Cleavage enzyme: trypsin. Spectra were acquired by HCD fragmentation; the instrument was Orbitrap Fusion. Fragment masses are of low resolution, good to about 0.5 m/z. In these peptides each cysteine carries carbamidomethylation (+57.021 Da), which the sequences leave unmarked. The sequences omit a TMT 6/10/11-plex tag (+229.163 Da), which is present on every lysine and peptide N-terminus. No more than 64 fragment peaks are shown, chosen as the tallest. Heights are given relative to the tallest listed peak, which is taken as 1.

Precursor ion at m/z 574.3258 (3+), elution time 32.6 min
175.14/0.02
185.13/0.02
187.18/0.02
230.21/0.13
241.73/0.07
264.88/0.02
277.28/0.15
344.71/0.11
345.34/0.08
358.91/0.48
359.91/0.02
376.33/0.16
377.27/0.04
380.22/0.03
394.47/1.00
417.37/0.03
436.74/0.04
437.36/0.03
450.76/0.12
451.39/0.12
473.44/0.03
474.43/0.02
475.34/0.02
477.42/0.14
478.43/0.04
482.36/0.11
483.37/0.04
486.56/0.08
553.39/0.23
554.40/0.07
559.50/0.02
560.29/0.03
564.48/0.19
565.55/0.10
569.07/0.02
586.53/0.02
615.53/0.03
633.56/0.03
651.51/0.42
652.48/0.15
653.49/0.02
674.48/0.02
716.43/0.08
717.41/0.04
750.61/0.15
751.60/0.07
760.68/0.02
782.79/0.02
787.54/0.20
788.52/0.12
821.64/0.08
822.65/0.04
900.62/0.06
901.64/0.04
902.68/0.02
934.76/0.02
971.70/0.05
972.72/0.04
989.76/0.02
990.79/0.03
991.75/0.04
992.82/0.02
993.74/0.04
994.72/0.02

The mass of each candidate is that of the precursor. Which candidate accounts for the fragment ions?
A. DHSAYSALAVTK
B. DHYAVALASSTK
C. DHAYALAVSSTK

C
The matched b and y ions number 7 for A, 9 for B and 20 for C.

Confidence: 99%
Interpreted peaks: {"241.73": "b(2)²⁺", "277.28": "b(3)²⁺", "345.34": "b(1)", "358.91": "b(4)²⁺", "376.33": "y(1)", "377.27": "y(1) M+1", "394.47": "b(5)²⁺", "450.76": "b(6)²⁺", "477.42": "y(2)", "478.43": "y(2) M+1", "482.36": "b(2)", "483.37": "b(2) M+1", "486.56": "b(7)²⁺", "553.39": "b(3)", "554.40": "b(3) M+1", "564.48": "y(3)", "633.56": "y(4)-H2O", "651.51": "y(4)", "652.48": "y(4) M+1", "716.43": "b(4)", "717.41": "b(4) M+1", "750.61": "y(5)", "751.60": "y(5) M+1", "787.54": "b(5)", "788.52": "b(5) M+1", "821.64": "y(6)", "822.65": "y(6) M+1", "900.62": "b(6)", "901.64": "b(6) M+1", "934.76": "y(7)", "971.70": "b(7)"}